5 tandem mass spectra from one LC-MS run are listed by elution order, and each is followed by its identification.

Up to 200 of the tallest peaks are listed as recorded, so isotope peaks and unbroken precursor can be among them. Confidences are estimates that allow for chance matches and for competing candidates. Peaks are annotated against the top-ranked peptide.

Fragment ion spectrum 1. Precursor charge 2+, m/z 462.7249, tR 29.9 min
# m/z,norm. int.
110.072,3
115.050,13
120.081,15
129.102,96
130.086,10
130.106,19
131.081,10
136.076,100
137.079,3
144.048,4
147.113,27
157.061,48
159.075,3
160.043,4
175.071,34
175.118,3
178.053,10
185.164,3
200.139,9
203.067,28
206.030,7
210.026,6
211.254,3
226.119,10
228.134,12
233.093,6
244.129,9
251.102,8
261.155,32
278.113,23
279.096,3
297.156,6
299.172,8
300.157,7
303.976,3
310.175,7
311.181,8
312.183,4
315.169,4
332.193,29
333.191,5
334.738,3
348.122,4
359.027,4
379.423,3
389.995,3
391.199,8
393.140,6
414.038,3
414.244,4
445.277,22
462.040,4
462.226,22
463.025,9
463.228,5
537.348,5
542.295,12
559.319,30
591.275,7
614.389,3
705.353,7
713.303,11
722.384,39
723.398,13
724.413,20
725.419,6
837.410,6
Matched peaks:
147.113,y1+ +K
261.155,y2+ +N
332.193,y3+ +A
445.277,y4+ +L
559.319,y5+ +N
722.384,y6+ +Y
837.410,y7+ +D
203.067,b2+ +SD
129.102,y1-H2O+
130.086,y1-NH3+
244.129,y2-NH3+
315.169,y3-NH3+
542.295,y5-NH3+
705.353,y6-NH3+
348.122,b3-H2O+
175.071,a2+
200.139,int. NL-CO
228.134,int. NL
251.102,int. DY-CO
278.113,int. YN
279.096,int. DY
299.172,int. NLA
391.199,int. YNL
393.140,int. DYN
136.076,Y immonium
130.106,y1-H2O+ M+1
137.079,Y immonium M+1
Possible peptides:
1) SDYNLANK | 99%
Mass error: +0.4 ppm
Backbone bonds with an ion: 7 of 7
Order not shown by the fragments: none

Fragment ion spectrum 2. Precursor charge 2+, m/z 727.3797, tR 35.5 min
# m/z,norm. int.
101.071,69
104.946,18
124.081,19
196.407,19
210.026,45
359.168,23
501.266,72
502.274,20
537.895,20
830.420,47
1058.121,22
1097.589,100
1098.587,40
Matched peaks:
501.266,y4+
830.420,y7+ +TVE
1097.589,y10+ +PAV
101.071,Q immonium
502.274,y4+ M+1
1098.587,y10+ M+1
Possible peptides:
1) EVQPAVTVEPQEK | 90%
Mass error: -0.8 ppm
Backbone bonds with an ion: 3 of 12
Order not shown by the fragments: E1-Q3, P4-V6, T7-E9, P10-K13

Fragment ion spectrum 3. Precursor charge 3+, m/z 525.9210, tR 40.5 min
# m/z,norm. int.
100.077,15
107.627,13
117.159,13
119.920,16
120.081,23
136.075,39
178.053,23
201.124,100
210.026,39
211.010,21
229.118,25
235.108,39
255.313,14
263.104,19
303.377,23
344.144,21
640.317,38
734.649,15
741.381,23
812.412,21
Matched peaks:
640.317,y5+
741.381,y6+ +T
812.412,y7+ +A
229.118,b2+ +DL
344.144,b3+ +D
201.124,a2+
235.108,int. DF-CO
263.104,int. DF
120.081,F immonium
Possible peptides:
1) DLDFATTATPHQMK | 90%
Mass error: +0.8 ppm
Backbone bonds with an ion: 5 of 13
Order not shown by the fragments: D1-L2, F4-T7, P10-K14

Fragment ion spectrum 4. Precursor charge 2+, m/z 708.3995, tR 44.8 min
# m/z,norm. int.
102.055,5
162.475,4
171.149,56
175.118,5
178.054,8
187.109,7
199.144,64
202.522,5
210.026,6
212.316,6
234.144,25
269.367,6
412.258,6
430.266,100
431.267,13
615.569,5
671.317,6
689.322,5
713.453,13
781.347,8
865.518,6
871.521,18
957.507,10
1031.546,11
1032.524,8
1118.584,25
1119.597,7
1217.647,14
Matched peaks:
234.144,y2+ +SK
430.266,y4+ +PV
713.453,y7+ +GLI
871.521,y9+ +GT
1031.546,y10+ +C[Carbamidomethyl]
1118.584,y11+ +S
1217.647,y12+ +V
199.144,b2+ +VV
412.258,y4-H2O+
171.149,a2+
187.109,int. VS
431.267,y4+ M+1
Possible peptides:
1) VVVSC[Carbamidomethyl]GTGLIPVSK | 99%
Mass error: -0.7 ppm
Backbone bonds with an ion: 7 of 13
Order not shown by the fragments: G6-T7, G8-I10, P11-V12, S13-K14

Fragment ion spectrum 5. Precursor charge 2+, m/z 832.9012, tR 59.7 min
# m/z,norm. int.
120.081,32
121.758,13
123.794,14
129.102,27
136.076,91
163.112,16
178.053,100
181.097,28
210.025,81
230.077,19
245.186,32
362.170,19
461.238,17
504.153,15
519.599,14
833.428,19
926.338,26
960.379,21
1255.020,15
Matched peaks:
245.186,y2+ +LI
230.077,b2+ +DN
504.153,b4+ +NC[Carbamidomethyl]
960.379,b9+
362.170,int. PTY
461.238,int. PTYV
136.076,Y immonium
Possible peptides:
1) DNNC[Carbamidomethyl]GVQTAPTYVLI | 90%
Mass error: +0.2 ppm
Backbone bonds with an ion: 4 of 14
Order not shown by the fragments: D1-N2, N3-C4, G5-A9, P10-V13

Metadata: Proteolytic enzyme: trypsin. Spectra were recorded on Q Exactive using HCD fragmentation.